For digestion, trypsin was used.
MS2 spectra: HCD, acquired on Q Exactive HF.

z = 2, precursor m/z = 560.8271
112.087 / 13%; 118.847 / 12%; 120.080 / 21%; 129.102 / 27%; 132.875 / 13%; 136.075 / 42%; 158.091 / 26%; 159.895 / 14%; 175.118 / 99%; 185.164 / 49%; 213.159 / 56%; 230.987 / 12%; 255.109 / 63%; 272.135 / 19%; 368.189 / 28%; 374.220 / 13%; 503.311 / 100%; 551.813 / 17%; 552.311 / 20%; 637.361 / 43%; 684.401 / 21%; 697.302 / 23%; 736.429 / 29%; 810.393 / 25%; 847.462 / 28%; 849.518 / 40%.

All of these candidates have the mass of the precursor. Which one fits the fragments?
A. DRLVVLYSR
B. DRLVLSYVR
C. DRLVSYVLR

B (DRLVLSYVR). Ion types: b and y; matched: 6 for A, 8 for B and 6 for C.

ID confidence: 0.99
Matched peaks: 112.087 = immonium R-NH3; 136.075 = immonium Y; 158.091 = y1-NH3; 175.118 = y1; 185.164 = internal-LV-CO; 213.159 = internal-LV; 255.109 = b2-NH3; 272.135 = b2; 368.189 = b3-NH3; 503.311 = y8²⁺; 551.813 = precursor-H2O²⁺; 552.311 = precursor-NH3²⁺; 637.361 = y5; 684.401 = b6; 736.429 = y6; 847.462 = b7; 849.518 = y7